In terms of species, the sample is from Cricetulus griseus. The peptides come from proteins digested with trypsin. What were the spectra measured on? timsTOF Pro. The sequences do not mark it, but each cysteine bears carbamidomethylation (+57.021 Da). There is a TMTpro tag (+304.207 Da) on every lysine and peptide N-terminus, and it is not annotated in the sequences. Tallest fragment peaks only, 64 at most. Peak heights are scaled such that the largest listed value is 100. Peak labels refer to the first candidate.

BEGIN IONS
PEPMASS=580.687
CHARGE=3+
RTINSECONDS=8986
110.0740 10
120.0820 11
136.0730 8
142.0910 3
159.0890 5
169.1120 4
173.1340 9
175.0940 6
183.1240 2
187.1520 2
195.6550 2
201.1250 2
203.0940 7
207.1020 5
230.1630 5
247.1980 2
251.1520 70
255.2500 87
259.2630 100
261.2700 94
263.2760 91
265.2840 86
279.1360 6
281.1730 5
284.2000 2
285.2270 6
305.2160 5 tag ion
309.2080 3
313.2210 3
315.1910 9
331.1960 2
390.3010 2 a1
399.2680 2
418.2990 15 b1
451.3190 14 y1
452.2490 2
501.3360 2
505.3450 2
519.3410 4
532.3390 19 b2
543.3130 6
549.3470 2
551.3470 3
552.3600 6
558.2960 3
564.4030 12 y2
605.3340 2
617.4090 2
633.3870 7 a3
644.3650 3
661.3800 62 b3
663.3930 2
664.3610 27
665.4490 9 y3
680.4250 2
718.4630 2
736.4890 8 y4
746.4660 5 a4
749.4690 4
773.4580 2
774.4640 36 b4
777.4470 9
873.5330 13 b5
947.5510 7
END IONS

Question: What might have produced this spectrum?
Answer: INELVMATLK - 99%

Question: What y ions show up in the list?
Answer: y1, y2, y3 and y4.

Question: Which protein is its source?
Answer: Ubiquinol-cytochrome-c reductase complex assembly factor 3 (LOC100751590, G3I061), residues 56 to 65.